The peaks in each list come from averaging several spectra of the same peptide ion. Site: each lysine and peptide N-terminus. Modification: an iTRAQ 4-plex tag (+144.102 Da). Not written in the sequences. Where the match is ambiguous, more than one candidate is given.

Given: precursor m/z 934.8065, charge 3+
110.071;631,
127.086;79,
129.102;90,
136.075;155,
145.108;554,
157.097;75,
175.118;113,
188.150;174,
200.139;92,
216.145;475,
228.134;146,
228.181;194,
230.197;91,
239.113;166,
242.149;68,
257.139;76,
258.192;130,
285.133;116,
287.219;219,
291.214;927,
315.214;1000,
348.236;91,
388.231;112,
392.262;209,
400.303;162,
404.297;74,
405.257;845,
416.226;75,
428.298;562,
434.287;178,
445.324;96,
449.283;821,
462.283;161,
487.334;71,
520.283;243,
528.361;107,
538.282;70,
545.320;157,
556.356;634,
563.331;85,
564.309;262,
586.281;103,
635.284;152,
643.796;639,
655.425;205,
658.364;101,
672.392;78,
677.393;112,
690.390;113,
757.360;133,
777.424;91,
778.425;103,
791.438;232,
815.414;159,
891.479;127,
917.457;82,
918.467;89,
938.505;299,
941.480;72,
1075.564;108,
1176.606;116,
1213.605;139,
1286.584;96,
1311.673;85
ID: IGFTHDNGGQDINITHFNIDGTK
Probability correct: 99%
Competing matches: none in contention
Modified residues: only the fixed ones; Theoretical neutral mass: 2801.3976 Da; Share of listed intensity explained: 59%
Annotated peaks:
110.071;631 <imm(H)>,
127.086;79 <?>,
129.102;90 <?>,
136.075;155 <?>,
145.108;554 <whole tag>,
157.097;75 <?>,
175.118;113 <?>,
188.150;174 <?>,
200.139;92 <IN-CO internal>,
216.145;475 <?>,
228.134;146 <IN internal>,
228.181;194 <?>,
230.197;91 <a(1)>,
239.113;166 <TH internal>,
242.149;68 <?>,
257.139;76 <HF-CO internal>,
258.192;130 <b(1)>,
285.133;116 <HF internal>,
287.219;219 <a(2)>,
291.214;927 <y(1)>,
315.214;1000 <b(2)>,
348.236;91 <?>,
388.231;112 <?>,
392.262;209 <y(2)>,
400.303;162 <?>,
404.297;74 <?>,
405.257;845 <?>,
416.226;75 <?>,
428.298;562 <?>,
434.287;178 <a(3)>,
445.324;96 <?>,
449.283;821 <y(3)>,
462.283;161 <b(3)>,
487.334;71 <?>,
520.283;243 <?>,
528.361;107 <?>,
538.282;70 <y(8)²⁺>,
545.320;157 <b(4)-H2O>,
556.356;634 <?>,
563.331;85 <b(4)>,
564.309;262 <y(4)>,
586.281;103 <b(10)²⁺>,
635.284;152 <b(11)-NH3²⁺>,
643.796;639 <b(11)²⁺>,
655.425;205 <?>,
658.364;101 <?>,
672.392;78 <?>,
677.393;112 <y(5)>,
690.390;113 <?>,
757.360;133 <b(13)²⁺>,
777.424;91 <?>,
778.425;103 <?>,
791.438;232 <y(6)>,
815.414;159 <b(6)>,
891.479;127 <?>,
917.457;82 <?>,
918.467;89 <?>,
938.505;299 <y(7)>,
941.480;72 <?>,
1075.564;108 <y(8)>,
1176.606;116 <y(9)>,
1213.605;139 <?>,
1286.584;96 <b(11)>,
1311.673;85 <?>

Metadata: Organism of origin: Plasmodium falciparum. How were the ions fragmented? By HCD.